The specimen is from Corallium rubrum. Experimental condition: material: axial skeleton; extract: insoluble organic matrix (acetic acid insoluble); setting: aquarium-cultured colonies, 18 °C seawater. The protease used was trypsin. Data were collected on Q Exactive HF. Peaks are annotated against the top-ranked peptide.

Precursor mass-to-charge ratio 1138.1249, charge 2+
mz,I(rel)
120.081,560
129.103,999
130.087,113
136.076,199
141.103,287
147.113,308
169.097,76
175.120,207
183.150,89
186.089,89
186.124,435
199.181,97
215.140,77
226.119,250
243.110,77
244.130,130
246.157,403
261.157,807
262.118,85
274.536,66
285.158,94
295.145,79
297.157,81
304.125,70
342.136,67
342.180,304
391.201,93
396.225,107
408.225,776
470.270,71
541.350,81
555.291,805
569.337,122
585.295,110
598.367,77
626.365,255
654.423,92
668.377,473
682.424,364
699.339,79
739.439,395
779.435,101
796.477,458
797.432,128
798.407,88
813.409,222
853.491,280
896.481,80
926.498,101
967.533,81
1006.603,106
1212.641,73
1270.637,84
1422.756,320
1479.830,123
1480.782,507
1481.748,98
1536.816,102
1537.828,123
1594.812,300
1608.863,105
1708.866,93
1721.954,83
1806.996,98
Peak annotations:
| m/z | ion |
|---|---|
| 147.113 | y1 |
| 261.157 | y2 |
| 408.225 | y3 |
| 555.291 | y4 |
| 668.377 | y5 |
| 1212.641 | y11 |
| 1422.756 | y13 |
| 967.533 | y18++ |
| 470.270 | b4 |
| 626.365 | b6 |
| 739.439 | b7 |
| 853.491 | b8 |
| 1536.816 | b15 |
| 129.103 | y1-H2O |
| 130.087 | y1-NH3 |
| 244.130 | y2-NH3 |
| 391.201 | y3-NH3 |
| 598.367 | a6 |
| 186.089 | internal GQ |
| 243.110 | internal GQG |
| 262.118 | internal FN |
| 285.158 | internal VGQ |
| 295.145 | internal FF |
| 342.180 | internal VGQG |
| 120.081 | imm F |
| 1537.828 | b15 13C |
Putative peptide: K(cam)VGQGVINPLSSEAVALFFNK
Estimated confidence: doubtful, 25%
Other contenders: (cam)-KVGQGVINPLSSEAVALFFNK - doubtful, 10%